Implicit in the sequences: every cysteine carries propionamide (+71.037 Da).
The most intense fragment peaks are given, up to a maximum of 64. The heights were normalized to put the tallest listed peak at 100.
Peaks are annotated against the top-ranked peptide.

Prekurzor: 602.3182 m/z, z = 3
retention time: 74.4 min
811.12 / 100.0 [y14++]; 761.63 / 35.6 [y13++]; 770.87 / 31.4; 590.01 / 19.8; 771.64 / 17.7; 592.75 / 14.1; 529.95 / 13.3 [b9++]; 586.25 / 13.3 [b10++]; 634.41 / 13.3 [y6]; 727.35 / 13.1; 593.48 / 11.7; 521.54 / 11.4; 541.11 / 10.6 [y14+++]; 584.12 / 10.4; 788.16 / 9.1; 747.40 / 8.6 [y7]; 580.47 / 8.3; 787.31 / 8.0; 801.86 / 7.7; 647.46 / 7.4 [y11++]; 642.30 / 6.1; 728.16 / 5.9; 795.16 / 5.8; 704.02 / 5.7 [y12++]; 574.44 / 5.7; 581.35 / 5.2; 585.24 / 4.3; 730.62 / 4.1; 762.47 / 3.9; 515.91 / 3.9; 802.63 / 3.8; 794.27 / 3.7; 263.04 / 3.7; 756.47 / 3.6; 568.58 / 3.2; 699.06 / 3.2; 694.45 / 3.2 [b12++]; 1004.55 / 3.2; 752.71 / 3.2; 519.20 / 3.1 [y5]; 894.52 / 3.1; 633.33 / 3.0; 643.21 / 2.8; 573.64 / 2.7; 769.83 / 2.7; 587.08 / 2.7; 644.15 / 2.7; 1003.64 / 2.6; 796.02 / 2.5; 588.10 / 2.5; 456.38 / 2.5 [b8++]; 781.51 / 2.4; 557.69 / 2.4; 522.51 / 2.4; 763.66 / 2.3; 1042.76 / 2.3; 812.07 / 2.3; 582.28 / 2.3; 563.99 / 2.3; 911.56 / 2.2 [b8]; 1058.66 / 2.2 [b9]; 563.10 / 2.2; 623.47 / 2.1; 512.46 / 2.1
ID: AIVDINREFLDTN(+0.98)GVK, 95%
Modifications: deamidation on N13
Chemical formula: C79H129N21O27
Calculated mass: 1803.9367 Da
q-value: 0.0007
From protein: Phosphoribosylformylglycinamidine synthase (purL, Q18CW3)
Residues: 604-619
Measured neutral mass: 1803.933 Da

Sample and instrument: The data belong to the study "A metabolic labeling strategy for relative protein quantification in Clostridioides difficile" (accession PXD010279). The sample under study is from Clostridioides difficile 630. The study establishes 15N metabolic labeling for relative protein quantification in Clostridioides difficile 630Δerm. Cytosolic proteomes of cells grown in complex medium (BHI) and two minimal media (CDMM, CDCM), harvested in late exponential and early stationary phase in biological triplicates, were spiked with a 15N-labelled heavy standard and compared with label-free quantification (NSAF, LFQ). Conditions of this sample: strain: 630Δerm; material: cells; extract: cytosolic protein fraction; medium: brain heart infusion (BHI) complex medium; time: late exponential phase; internal standard: 15N-labelled cells grown on 15N-CDCM. The proteins had been digested by trypsin. Mass spectrometer: LTQ Orbitrap Velos. Fragmentation method: CID. Fragment m/z values are accurate only to about 0.5.